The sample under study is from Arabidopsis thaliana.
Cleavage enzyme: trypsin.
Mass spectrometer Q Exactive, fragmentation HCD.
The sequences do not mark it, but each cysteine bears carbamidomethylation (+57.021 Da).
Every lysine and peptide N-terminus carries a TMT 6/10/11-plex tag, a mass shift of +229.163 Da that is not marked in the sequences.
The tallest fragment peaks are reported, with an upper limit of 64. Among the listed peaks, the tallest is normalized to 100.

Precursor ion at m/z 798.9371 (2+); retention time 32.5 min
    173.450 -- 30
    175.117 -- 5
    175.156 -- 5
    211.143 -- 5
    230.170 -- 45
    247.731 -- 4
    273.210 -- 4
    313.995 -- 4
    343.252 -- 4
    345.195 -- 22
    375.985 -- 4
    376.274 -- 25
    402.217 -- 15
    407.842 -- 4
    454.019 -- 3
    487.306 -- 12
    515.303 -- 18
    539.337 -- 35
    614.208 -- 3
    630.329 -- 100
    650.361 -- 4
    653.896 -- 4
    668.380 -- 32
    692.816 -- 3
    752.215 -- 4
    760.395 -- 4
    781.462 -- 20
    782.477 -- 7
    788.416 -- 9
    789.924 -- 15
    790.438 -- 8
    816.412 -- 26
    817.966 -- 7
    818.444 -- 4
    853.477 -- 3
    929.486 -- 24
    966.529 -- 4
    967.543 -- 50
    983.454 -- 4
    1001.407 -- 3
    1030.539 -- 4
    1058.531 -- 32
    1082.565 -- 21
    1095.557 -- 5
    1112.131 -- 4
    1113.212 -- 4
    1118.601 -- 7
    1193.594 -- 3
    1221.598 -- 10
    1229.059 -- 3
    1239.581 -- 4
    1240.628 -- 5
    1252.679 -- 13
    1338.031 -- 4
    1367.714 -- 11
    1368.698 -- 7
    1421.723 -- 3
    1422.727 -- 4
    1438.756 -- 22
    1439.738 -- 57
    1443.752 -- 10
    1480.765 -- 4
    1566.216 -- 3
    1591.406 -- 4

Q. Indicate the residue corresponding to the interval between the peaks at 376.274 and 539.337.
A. Delta = 163.063; match: tyrosine (Y) (residue mass 163.063).

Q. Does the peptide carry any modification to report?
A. Modifications to report: none.

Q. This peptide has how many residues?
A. A total of 9 residues.

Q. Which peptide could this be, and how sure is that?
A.
1. DGIDWLEYK [very high, 99%]

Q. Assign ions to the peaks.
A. {"376.274": "y1", "539.337": "y2", "668.380": "y3", "781.462": "y4", "967.543": "y5", "1082.565": "y6", "1252.679": "y8", "345.195": "b1", "402.217": "b2", "515.303": "b3", "630.329": "b4", "816.412": "b5", "929.486": "b6", "1058.531": "b7", "1221.598": "b8", "650.361": "y3-H2O", "487.306": "a3", "788.416": "a5", "1030.539": "a7", "1193.594": "a8", "789.924": "parent-H2O++", "230.170": "cleaved tag"}

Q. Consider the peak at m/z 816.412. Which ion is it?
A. Peak m/z 816.412 -> b5: the first 5 residues (DGIDW), charge 1+.